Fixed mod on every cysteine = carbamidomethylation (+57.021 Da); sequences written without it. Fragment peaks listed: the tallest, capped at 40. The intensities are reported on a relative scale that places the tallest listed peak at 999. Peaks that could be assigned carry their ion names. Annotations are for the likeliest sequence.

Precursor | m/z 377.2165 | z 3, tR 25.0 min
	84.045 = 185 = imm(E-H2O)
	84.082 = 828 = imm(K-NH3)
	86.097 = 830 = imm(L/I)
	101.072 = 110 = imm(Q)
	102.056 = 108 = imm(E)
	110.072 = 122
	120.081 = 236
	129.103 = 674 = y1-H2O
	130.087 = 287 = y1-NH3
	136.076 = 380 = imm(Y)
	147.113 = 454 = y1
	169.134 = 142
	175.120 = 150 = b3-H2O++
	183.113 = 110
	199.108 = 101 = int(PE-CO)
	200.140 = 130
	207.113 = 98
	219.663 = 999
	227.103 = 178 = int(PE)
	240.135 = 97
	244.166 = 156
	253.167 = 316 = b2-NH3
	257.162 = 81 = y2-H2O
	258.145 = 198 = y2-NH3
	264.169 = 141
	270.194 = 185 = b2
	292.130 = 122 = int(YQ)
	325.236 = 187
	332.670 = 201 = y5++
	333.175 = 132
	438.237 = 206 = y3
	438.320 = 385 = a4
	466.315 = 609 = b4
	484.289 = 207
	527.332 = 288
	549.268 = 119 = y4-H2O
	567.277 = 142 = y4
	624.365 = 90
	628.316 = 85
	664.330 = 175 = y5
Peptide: IRPVPEYQK, confident, 99%
Modifications: none | Elemental formula: C52H84N14O14 | Theoretical neutral mass: 1128.6291 Da | Matched intensity: 69% | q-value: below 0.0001 | Organism: Homo sapiens | Order taken from the database: I1-R2, P3-V4, Y7-Q8

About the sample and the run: Sample source (organism): Homo sapiens. The proteins had been digested by trypsin. Fragment ions were generated by HCD.